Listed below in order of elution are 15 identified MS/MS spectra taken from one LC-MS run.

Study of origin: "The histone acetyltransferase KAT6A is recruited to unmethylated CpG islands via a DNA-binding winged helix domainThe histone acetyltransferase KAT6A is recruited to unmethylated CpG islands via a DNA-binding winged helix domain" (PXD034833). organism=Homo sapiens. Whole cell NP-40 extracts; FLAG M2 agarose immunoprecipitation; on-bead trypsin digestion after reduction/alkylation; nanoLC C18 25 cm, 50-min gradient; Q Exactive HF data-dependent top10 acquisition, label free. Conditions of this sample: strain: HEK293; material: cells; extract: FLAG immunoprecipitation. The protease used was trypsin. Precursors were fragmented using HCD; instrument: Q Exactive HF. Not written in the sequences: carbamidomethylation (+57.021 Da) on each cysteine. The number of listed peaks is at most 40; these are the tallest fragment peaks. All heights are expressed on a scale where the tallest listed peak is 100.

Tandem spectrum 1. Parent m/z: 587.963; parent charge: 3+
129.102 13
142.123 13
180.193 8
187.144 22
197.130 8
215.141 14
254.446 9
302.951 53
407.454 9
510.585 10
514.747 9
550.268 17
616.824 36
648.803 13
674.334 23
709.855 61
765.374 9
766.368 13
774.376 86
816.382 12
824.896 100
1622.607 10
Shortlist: {"ITEADEKNDRTSLNR": "90%"}
Assignments:
187.144 → a2
197.130 → b2-H2O
215.141 → b2
550.268 → y14³⁺
616.824 → y10²⁺
674.334 → y11²⁺
709.855 → y12²⁺
765.374 → y13-H2O²⁺
774.376 → y13²⁺
816.382 → y14-NH3²⁺
824.896 → y14²⁺

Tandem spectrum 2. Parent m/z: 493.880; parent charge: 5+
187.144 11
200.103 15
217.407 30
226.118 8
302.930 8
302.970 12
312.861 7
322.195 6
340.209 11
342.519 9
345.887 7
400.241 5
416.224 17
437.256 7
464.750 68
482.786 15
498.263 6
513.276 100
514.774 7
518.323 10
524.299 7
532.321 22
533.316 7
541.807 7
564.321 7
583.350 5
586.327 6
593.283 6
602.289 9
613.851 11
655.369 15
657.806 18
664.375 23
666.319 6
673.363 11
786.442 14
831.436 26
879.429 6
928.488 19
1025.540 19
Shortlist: {"TKGRPKAPQVYTIPPPKEQMAK": "90%"}
Assignments:
226.118 → internal PQ
322.195 → b9³⁺
342.519 → y9³⁺
416.224 → y7²⁺
464.750 → y8²⁺
482.786 → b9²⁺
513.276 → y9²⁺
532.321 → b10²⁺
613.851 → b11²⁺
655.369 → b12-H2O²⁺
664.375 → b12²⁺
831.436 → y7
928.488 → y8
1025.540 → y9

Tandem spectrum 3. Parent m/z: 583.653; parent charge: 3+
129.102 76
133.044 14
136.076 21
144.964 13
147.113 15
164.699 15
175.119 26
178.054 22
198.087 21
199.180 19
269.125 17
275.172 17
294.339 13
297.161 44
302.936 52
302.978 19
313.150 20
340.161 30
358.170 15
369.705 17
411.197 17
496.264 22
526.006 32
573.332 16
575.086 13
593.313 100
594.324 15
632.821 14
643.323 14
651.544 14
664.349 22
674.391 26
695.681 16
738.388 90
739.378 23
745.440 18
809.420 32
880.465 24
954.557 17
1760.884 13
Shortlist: {"KLKLDVGEAMAPPSHR": "90%"}
Assignments:
175.119 → y1
297.161 → y5²⁺
496.264 → y4
593.313 → y5
664.349 → y6
954.557 → b9

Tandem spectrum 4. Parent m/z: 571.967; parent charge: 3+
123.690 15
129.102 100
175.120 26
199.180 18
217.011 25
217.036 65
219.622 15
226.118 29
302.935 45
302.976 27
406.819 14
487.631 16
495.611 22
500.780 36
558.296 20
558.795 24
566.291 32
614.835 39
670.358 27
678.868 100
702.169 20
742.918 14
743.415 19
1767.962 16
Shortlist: {"DNKQLDAENLELRR": "90%"}
Assignments:
175.120 → y1
495.611 → y12³⁺
500.780 → y8²⁺
558.296 → y9²⁺
558.795 → y9²⁺ 13C
566.291 → precursor-NH3³⁺
614.835 → y10²⁺
670.358 → y11-NH3²⁺
678.868 → y11²⁺
742.918 → y12²⁺
743.415 → y12²⁺ 13C

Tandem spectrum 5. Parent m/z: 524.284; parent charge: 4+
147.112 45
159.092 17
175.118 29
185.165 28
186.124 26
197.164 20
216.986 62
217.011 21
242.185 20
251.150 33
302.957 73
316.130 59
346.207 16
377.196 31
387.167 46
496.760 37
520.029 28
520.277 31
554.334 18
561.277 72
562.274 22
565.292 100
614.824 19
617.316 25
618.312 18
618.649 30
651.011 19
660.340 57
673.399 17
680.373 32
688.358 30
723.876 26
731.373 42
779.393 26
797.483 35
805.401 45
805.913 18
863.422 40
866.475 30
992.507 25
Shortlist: {"KLKDYAFVHFEDRGAAVK": "90%"}
Assignments:
147.112 → y1
242.185 → b2
377.196 → y10³⁺
496.760 → y9²⁺
520.029 → precursor-NH3⁴⁺
520.277 → internal LKDY
565.292 → y10²⁺
614.824 → y11²⁺
618.312 → y16³⁺
618.649 → y16³⁺ 13C
688.358 → y12²⁺
723.876 → y13²⁺
805.401 → y14²⁺
866.475 → b7
992.507 → y9

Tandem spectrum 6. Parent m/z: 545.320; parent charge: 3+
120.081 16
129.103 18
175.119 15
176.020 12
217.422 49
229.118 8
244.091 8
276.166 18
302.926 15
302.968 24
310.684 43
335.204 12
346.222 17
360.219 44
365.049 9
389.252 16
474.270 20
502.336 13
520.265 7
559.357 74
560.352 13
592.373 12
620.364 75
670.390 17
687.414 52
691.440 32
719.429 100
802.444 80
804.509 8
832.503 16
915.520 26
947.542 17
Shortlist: {"HRVVGAVIDQGLITR": "99%"}
Assignments:
175.119 → y1
229.118 → internal ID
244.091 → internal DQ
276.166 → y2
310.684 → b6²⁺
335.204 → y6-H2O²⁺
360.219 → b7²⁺
389.252 → y3
474.270 → b9²⁺
502.336 → y4
559.357 → y5
620.364 → b6
670.390 → y6-NH3
687.414 → y6
691.440 → a7
719.429 → b7
802.444 → y7
832.503 → b8
915.520 → y8
947.542 → b9

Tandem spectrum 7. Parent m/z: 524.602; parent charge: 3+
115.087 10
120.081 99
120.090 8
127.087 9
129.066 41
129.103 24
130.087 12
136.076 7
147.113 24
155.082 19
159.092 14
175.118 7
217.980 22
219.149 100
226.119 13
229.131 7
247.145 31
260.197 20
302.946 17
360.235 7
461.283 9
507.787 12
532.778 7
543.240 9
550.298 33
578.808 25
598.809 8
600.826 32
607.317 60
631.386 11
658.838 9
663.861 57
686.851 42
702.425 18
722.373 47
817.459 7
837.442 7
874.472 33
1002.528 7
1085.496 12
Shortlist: {"GAAGDWGERANQVLK": "99%"}
Assignments:
129.066 → b2
129.103 → y1-H2O
130.087 → y1-NH3
147.113 → y1
159.092 → W immonium
260.197 → y2
507.787 → y9²⁺
543.240 → b11²⁺
600.826 → y10²⁺
686.851 → y12²⁺
722.373 → y13²⁺

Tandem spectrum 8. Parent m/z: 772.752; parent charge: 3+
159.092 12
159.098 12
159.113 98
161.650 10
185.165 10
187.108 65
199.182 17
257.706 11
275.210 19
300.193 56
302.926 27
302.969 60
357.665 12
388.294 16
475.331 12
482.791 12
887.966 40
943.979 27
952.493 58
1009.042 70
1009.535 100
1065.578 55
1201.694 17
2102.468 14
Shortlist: {"SVILECLYHQNDKQISIKK": "90%"}
Assignments:
159.113 → a2
187.108 → b2
275.210 → y2
300.193 → b3
388.294 → y3
475.331 → y4
887.966 → y14²⁺
943.979 → y15-NH3²⁺
952.493 → y15²⁺
1009.042 → y16²⁺
1009.535 → y16²⁺ 13C
1065.578 → y17²⁺
1201.694 → y10

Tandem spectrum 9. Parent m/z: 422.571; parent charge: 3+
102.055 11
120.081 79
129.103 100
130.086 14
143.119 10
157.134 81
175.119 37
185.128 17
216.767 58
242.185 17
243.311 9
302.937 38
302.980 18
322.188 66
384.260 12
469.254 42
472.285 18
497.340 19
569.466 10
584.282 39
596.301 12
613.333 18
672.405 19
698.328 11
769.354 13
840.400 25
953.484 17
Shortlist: {"AIKLAANDFFR": "99%"}
Assignments:
120.081 → F immonium
157.134 → a2
175.119 → y1
185.128 → b2
242.185 → internal IK
322.188 → y2
384.260 → internal KLAA
469.254 → y3
497.340 → b5
584.282 → y4
698.328 → y5
769.354 → y6
840.400 → y7
953.484 → y8

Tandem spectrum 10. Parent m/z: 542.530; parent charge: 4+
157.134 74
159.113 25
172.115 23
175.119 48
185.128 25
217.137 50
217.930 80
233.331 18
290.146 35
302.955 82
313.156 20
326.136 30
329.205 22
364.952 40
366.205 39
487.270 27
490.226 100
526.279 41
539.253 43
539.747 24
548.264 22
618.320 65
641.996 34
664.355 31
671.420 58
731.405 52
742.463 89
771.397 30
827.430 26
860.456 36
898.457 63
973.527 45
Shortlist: {"MLHNHFDLSVIELKAEDR": "90%"}
Assignments:
175.119 → y1
217.137 → a2
290.146 → y2
366.205 → y6²⁺
487.270 → y8²⁺
490.226 → y4
539.253 → b9-H2O²⁺
539.747 → b9-NH3²⁺
618.320 → y5
731.405 → y6
827.430 → y14-H2O²⁺
860.456 → y7
973.527 → y8

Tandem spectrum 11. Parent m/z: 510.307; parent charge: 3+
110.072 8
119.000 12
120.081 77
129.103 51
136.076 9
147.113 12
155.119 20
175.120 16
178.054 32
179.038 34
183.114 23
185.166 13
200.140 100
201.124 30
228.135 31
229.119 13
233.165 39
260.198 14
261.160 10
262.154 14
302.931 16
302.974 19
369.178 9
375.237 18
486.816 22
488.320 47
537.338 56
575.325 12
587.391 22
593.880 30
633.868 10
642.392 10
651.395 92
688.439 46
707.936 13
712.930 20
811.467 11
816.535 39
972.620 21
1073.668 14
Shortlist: {"NLDITGVKTVLISR": "99%"}
Assignments:
175.120 → y1
183.114 → internal TV-H2O
200.140 → a2
201.124 → internal TV
228.135 → b2
229.119 → internal LD
262.154 → y2
375.237 → y3
486.816 → y9²⁺
488.320 → y4
537.338 → y10²⁺
587.391 → y5
593.880 → y11²⁺
642.392 → y12-H2O²⁺
651.395 → y12²⁺
688.439 → y6
707.936 → y13²⁺
816.535 → y7
972.620 → y9
1073.668 → y10

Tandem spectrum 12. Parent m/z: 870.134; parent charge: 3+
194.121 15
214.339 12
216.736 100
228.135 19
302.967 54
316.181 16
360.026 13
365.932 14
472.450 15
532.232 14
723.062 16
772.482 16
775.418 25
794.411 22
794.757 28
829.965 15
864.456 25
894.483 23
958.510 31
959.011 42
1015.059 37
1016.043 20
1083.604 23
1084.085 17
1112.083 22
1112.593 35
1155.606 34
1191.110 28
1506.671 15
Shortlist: {"GAVASGHLQESATSVQTALLNRLER": "90%"}
Assignments:
228.135 → b3
829.965 → y15²⁺
864.456 → precursor-NH3³⁺
894.483 → y16²⁺
958.510 → y17²⁺
959.011 → y17²⁺ 13C
1015.059 → y18²⁺
1083.604 → y19²⁺
1112.083 → y20²⁺
1112.593 → y20²⁺ 13C
1155.606 → y21²⁺
1191.110 → y22²⁺

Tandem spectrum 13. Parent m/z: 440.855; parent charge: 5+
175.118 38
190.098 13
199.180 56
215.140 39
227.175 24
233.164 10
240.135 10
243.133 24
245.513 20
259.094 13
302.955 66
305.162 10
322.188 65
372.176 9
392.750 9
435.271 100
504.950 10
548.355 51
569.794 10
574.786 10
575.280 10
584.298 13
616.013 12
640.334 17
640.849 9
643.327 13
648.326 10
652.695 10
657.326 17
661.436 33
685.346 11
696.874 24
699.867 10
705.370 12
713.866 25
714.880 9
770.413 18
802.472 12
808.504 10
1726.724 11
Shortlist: {"ILEEIEKSKANHFLILFR": "90%"}
Assignments:
175.118 → y1
199.180 → a2
215.140 → internal LE-CO
227.175 → b2
243.133 → internal LE
259.094 → internal EE
305.162 → y2-NH3
322.188 → y2
372.176 → internal LEE
435.271 → y3
548.355 → y4
661.436 → y5
696.874 → b12²⁺
770.413 → b13²⁺
808.504 → y6

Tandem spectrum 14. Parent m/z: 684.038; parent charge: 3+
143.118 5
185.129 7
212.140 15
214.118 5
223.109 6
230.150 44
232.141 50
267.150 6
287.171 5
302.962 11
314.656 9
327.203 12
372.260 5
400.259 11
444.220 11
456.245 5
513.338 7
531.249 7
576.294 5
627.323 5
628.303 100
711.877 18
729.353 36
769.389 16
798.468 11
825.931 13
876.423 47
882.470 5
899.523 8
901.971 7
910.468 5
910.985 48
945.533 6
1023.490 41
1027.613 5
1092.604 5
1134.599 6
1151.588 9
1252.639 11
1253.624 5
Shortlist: {"TKGLIDGLTKFFTPSPDGR": "99%"}
Assignments:
212.140 → b2-H2O
230.150 → b2
232.141 → y2
287.171 → b3
314.656 → y6²⁺
372.260 → a4
400.259 → b4
444.220 → y4
513.338 → b5
531.249 → y5
576.294 → y10²⁺
628.303 → y6
711.877 → y13²⁺
729.353 → y7
769.389 → y14²⁺
798.468 → b8
825.931 → y15²⁺
876.423 → y8
882.470 → y16²⁺
899.523 → b9
901.971 → y17-H2O²⁺
910.985 → y17²⁺
1023.490 → y9
1027.613 → b10
1151.588 → y10
1252.639 → y11

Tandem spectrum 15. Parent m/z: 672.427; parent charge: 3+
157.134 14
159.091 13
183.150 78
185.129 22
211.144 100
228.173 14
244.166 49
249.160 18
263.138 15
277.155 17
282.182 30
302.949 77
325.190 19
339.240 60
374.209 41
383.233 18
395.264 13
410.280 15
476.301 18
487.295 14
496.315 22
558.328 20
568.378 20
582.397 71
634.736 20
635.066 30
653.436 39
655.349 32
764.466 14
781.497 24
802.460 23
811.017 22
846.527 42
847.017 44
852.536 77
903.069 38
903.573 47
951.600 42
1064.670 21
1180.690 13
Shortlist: {"LPLATIVKDLVAQAPLKPK": "99%"}
Assignments:
157.134 → internal LA-CO
183.150 → a2
185.129 → internal LA
211.144 → b2
228.173 → internal VK
244.166 → y2
282.182 → internal PLA
339.240 → internal PLK
383.233 → internal PLAT
395.264 → b4
410.280 → internal APLK
476.301 → b9²⁺
496.315 → b5
582.397 → y5
634.736 → y18³⁺
635.066 → y18³⁺ 13C
653.436 → y6
764.466 → y7-NH3
781.497 → y7
811.017 → y15²⁺
846.527 → y16²⁺
852.536 → y8
903.069 → y17²⁺
903.573 → y17²⁺ 13C
951.600 → b9
1064.670 → b10